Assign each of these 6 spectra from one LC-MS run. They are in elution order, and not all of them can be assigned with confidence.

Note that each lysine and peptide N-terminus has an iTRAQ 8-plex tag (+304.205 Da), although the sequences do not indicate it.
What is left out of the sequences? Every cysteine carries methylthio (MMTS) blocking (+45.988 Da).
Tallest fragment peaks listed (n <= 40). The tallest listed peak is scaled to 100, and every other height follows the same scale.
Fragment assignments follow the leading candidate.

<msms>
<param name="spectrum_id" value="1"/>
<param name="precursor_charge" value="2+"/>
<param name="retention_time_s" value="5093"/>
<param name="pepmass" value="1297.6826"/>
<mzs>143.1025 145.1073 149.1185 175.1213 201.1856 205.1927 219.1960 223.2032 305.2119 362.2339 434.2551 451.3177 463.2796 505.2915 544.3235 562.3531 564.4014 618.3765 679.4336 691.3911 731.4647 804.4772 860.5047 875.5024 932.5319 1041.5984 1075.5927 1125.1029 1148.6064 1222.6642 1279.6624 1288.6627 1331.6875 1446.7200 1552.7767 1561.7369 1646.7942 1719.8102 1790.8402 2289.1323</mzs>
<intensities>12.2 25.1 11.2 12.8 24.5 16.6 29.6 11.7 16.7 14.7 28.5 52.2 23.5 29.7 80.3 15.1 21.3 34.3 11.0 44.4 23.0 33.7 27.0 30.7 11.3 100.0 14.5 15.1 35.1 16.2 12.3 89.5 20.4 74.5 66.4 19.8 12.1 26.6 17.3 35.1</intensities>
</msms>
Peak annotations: y1 +K 451.3177 | y2 +I 564.4014 | y3 +D 679.4336 | y6 +PHQ 1041.5984 | b1 +E 434.2551 | b2 +A 505.2915 | b3 +L 618.3765 | b4 +L 731.4647 | b5 +E 860.5047 | b7 +TN 1075.5927 | b8 +F 1222.6642 | b11 +SQD 1552.7767 | intact tag 305.2119
Sequence: EALLETNFSQDPHQDIK isolated at M+1
Estimated probability: 50%
Lower-ranked matches: EALIETNFSQDPHQDIK isolated at M+1 (50%)
These differ only by I and L, which have the same mass.

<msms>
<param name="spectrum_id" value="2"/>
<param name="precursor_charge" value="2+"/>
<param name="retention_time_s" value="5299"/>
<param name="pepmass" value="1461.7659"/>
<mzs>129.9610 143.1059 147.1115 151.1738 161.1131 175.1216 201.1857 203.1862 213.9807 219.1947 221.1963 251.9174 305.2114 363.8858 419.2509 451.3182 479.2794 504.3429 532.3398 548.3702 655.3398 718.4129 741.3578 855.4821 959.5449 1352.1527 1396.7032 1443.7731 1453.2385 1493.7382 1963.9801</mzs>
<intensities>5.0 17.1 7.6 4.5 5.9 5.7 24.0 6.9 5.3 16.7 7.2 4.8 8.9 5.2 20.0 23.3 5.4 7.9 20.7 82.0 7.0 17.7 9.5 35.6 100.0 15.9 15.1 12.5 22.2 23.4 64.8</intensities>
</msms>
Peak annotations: y1 +K 451.3182 | y2 +P 548.3702 | y6 959.5449 | b1 +N 419.2509 | b2 +L 532.3398 | b3 +W 718.4129 | b4 +H 855.4821 | b10 1493.7382 | b14 1963.9801 | a2 504.3429 | precursor-NH3++ 1453.2385 | intact tag 305.2114
Sequence: NLWHLSHEGDILEDPANEPK
Estimated probability: 90%
Modifications: only the fixed ones; Calculated monoisotopic mass: 2921.5133 Da

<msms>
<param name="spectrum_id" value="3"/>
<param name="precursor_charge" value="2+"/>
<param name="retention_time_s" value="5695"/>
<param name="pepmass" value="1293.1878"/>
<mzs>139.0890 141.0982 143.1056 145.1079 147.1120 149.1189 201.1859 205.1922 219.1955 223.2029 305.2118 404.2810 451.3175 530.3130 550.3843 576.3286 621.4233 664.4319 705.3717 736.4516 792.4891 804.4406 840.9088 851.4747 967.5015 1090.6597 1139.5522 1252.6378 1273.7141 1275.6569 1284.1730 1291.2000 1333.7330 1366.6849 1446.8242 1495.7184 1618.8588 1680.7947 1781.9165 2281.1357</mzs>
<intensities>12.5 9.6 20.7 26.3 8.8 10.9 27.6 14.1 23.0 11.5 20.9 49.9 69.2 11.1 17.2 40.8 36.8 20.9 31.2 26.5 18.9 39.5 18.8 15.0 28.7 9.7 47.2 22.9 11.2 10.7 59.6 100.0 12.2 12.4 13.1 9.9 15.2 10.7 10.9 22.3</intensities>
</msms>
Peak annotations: nothing assigned
Sequence: unknown

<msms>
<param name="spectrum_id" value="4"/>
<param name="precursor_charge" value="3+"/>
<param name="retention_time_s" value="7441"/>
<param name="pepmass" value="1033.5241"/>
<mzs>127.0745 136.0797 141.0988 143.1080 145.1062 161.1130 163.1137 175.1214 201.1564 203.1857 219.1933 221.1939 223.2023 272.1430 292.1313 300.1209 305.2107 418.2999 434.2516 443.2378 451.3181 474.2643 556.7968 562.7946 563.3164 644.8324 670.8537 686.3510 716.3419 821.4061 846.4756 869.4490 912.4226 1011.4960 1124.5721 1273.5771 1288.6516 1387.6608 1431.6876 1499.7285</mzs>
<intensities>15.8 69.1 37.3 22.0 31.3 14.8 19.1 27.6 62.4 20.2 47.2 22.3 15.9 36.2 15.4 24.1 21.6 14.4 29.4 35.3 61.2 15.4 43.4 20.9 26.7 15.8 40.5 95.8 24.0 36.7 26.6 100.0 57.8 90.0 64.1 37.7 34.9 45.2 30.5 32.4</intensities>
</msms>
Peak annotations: y1 +K 451.3181 | y8 1288.6516 | y8++ 644.8324 | b1 +E 434.2516 | b5 846.4756 | b7++ +HE 556.7968 | b9++ +LD 670.8537 | b11++ +WD 821.4061 | intact tag 305.2107
Sequence: EIAVEHELDWDPAPSETEFFK isolated at M+1
Estimated probability: 75%
Lower-ranked matches: other (25%)

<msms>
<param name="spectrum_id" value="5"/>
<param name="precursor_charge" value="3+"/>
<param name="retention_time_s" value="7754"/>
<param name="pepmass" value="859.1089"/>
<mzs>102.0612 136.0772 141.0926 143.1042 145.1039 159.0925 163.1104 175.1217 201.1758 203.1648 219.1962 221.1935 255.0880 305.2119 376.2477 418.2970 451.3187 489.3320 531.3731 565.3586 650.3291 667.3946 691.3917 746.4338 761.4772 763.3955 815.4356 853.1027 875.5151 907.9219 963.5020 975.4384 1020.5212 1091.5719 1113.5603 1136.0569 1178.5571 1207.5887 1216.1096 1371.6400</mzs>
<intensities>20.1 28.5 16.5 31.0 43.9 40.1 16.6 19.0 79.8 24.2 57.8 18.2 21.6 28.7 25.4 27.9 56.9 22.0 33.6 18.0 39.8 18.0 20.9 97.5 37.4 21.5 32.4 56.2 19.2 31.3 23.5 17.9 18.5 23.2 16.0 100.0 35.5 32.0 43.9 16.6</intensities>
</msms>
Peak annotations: y1 +K 451.3187 | y2 +N 565.3586 | y4 +PV 761.4772 | y8 1113.5603 | y10 +EE 1371.6400 | y15++ 963.5020 | b3 +TED 650.3291 | b6 +LWA 1020.5212 | b7 +A 1091.5719 | precursor-H2O+++ 853.1027 | imm(W) 159.0925 | intact tag 305.2119
Sequence: TEDLWAALEEGSGEPVNK plus a sodium ion in place of a proton (+21.982 Da), site not determined
Estimated probability: 40%
Lower-ranked matches: other (60%)

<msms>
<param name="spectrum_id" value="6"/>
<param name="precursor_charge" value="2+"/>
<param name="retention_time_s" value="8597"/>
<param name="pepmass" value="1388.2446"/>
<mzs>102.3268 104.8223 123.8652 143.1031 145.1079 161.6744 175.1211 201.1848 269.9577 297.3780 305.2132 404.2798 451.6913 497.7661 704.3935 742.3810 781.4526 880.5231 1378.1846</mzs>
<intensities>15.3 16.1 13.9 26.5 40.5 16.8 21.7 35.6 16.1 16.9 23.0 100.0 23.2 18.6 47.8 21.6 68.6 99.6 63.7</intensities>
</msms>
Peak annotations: y1 +R 175.1211 | y7 781.4526 | y8 +V 880.5231 | b1 +V 404.2798 | b4 +AND 704.3935 | intact tag 305.2132
Sequence: VANDVETEQIVFEDVPEGLPIR isolated at M+2
Estimated probability: 60%
Lower-ranked matches: other (40%)

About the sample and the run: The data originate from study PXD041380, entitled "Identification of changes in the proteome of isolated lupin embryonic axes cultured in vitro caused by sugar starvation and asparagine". Organisms in this study: Lupinus albus and Lupinus mutabilis. Recorded for this sample: material: embryonic axes; time: 96 h in vitro culture; medium: Heller medium. The digest was prepared with trypsin. Instrument | Q Exactive.